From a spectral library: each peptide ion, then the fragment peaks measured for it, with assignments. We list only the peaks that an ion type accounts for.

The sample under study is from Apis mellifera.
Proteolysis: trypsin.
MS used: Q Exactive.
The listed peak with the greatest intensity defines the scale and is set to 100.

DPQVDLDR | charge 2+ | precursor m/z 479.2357
[112.087] 7 <imm. R-NH3>
[158.092] 18 <y1-NH3>
[175.119] 78 <y1>
[185.092] 34 <a2>
[195.075] 14 <b2-H2O>
[201.123] 12 <internal DL-CO>
[213.087] 12 <b2>
[226.118] 19 <internal PQ>
[229.118] 8 <internal DL>
[273.118] 12 <y2-NH3>
[290.145] 15 <y2>
[323.134] 7 <b3-H2O>
[341.145] 11 <b3>
[403.229] 62 <y3>
[413.207] 8 <y7-NH3++>
[421.723] 9 <y7++>
[518.256] 83 <y4>
[599.317] 10 <y5-H2O>
[617.325] 100 <y5>
[727.375] 25 <y6-H2O>
[728.358] 62 <y6-NH3>
[745.386] 69 <y6>
Certainty: 0.99

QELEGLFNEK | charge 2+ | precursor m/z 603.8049
[120.081] 62 <imm. F>
[129.102] 100 <y1-H2O>
[130.086] 32 <y1-NH3>
[147.113] 78 <y1>
[230.113] 33 <a2>
[240.098] 35 <b2-H2O>
[241.080] 13 <b2-NH3>
[258.110] 15 <b2>
[258.144] 43 <y2-H2O>
[276.155] 12 <y2>
[353.179] 14 <b3-H2O>
[354.168] 12 <b3-NH3>
[390.198] 52 <y3>
[482.224] 11 <b4-H2O>
[537.265] 46 <y4>
[594.794] 14 <precursor-H2O++>
[652.327] 35 <b6-H2O>
[707.366] 95 <y6>
[818.402] 22 <y7-H2O>
[836.415] 40 <y7>
[949.500] 15 <y8>
Certainty: 0.99